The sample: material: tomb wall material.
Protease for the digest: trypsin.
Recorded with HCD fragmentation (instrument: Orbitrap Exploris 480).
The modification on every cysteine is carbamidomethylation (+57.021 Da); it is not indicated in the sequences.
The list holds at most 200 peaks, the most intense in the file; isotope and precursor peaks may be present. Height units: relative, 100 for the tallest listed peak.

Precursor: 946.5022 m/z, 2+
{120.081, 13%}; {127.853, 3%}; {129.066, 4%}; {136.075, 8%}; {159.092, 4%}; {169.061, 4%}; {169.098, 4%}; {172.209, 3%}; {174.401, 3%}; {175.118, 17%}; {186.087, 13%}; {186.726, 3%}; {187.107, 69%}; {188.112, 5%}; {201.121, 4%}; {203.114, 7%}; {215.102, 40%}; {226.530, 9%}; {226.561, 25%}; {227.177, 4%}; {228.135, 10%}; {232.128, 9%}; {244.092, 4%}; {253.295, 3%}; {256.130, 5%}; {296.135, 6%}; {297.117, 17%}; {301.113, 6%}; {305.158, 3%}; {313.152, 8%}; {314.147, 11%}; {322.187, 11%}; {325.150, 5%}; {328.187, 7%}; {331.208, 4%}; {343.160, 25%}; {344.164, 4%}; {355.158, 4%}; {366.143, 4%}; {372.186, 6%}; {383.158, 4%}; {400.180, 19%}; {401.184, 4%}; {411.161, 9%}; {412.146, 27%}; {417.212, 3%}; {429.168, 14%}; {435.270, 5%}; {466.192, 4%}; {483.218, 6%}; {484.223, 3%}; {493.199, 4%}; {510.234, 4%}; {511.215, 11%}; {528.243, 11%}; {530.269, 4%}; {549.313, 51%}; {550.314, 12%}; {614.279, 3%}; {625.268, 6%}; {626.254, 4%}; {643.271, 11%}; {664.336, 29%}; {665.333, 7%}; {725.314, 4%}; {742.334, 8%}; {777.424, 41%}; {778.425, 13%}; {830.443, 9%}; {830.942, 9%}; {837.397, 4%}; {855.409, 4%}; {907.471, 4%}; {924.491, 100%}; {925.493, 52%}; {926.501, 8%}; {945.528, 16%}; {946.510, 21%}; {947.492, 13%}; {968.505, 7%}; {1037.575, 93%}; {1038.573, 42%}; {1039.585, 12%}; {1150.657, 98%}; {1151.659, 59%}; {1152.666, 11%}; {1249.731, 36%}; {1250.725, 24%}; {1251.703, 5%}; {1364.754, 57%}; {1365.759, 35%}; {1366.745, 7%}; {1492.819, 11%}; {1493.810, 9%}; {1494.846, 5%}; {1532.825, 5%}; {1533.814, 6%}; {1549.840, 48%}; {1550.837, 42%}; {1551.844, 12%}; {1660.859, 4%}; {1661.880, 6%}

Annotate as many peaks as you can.
mz,ion
175.118,y1
322.187,y2
435.270,y3
549.313,y4
664.336,y5
777.424,y6
924.491,y7
1037.575,y8
1150.657,y9
1249.731,y10
1364.754,y11
1492.819,y12
1549.840,y13
215.102,b2
343.160,b3
400.180,b4
528.243,b5
643.271,b6
742.334,b7
855.409,b8
968.505,b9
305.158,y2-NH3
907.471,y7-NH3
1532.825,y13-NH3
1660.859,y14-NH3
830.443,y14-H2O(2+)
325.150,b3-H2O
383.158,b4-NH3
510.234,b5-H2O
511.215,b5-NH3
725.314,b7-NH3
837.397,b8-H2O
187.107,a2
372.186,a4
186.087,int(QG)
227.177,int(LL)
228.135,int(VQ)
244.092,int(QD)
301.113,int(GQD)
314.147,int(QGQ)
328.187,int(DVL)
429.168,int(QGQD)
120.081,immonium F
188.112,a2+i
344.164,b3+i
401.184,b4+i
550.314,y4+i
665.333,y5+i
778.425,y6+i
830.942,y14-H2O(2+)+i
925.493,y7+i
926.501,y7+2i
1038.573,y8+i
1039.585,y8+2i
1151.659,y9+i
1152.666,y9+2i
1250.725,y10+i
1365.759,y11+i
1493.810,y12+i
1550.837,y13+i
1551.844,y13+2i

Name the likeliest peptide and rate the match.
1. DVQGQDVLLFIDNIFR (confident)